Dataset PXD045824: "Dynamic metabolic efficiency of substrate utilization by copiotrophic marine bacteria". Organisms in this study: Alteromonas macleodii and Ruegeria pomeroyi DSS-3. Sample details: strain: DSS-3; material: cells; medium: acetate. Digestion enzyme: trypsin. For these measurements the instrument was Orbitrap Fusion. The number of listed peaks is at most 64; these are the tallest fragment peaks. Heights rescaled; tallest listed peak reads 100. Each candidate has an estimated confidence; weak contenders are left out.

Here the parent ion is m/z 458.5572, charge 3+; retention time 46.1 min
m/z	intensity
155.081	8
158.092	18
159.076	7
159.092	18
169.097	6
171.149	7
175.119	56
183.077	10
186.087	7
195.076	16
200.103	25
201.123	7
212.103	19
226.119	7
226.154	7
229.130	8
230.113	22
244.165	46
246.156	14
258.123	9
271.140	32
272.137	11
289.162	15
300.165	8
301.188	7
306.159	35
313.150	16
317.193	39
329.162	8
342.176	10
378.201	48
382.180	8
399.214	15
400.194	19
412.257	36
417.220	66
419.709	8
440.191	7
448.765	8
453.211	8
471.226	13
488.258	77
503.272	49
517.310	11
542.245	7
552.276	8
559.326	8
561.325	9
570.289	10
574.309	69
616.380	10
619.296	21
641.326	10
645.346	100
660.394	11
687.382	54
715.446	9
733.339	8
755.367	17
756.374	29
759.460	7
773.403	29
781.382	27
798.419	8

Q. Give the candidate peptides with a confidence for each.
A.
1) VPNTSAANMAQNR: very strong

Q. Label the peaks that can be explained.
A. 175.119 [y1], 289.162 [y2], 417.220 [y3], 488.258 [y4], 619.296 [y5], 733.339 [y6], 570.289 [b6], 641.326 [b7], 755.367 [b8], 158.092 [y1-NH3], 272.137 [y2-NH3], 400.194 [y3-NH3], 471.226 [y4-NH3], 552.276 [b6-H2O], 212.103 [int SAA-H2O], 230.113 [int SAA], 313.150 [int PNT]

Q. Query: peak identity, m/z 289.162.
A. m/z 289.162: y2, the last 2 residues (NR), charge 1+.

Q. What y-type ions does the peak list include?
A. y1, y2, y3, y4, y5 and y6.

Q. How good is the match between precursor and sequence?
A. Theory gives m/z 458.5579; the error is then -1.4 ppm.